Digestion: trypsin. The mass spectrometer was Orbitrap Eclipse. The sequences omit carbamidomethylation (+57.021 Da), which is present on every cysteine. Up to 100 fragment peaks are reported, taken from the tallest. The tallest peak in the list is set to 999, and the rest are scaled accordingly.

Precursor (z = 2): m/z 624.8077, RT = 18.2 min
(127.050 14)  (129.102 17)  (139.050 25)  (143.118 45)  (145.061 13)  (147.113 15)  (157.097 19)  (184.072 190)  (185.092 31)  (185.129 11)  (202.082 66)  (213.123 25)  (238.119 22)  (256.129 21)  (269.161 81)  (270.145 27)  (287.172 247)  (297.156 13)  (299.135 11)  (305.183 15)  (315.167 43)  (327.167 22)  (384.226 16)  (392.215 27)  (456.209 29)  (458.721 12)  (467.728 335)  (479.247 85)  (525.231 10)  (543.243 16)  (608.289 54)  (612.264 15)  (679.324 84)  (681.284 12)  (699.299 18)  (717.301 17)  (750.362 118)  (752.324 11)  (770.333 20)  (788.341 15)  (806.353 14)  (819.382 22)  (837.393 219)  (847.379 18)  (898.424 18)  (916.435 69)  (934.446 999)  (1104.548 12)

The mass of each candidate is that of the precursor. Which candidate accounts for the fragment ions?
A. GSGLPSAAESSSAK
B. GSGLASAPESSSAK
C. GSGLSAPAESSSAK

A
The counts of b and y ions that match are 14 for A, 11 for B and 12 for C.

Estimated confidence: high, 99%
Fragment assignments:
y1: 147.11
y3: 305.18
y4: 392.22
y5: 479.25
y6: 608.29
y7: 679.32
y8: 750.36
y9: 837.39
y10: 934.45
y10++: 467.73
y12: 1104.55
b2: 145.06
b3: 202.08
b4: 315.17
y1-H2O: 129.10
y3-H2O: 287.17
y9-H2O: 819.38
y10-H2O: 916.44
y10-H2O++: 458.72
b2-H2O: 127.05
b3-H2O: 184.07
b4-H2O: 297.16
internal PS-CO: 157.10
internal PS: 185.09
internal PSA-H2O: 238.12
internal PSA: 256.13
internal PSAA: 327.17
internal PSAAE: 456.21
internal PSAAES: 543.24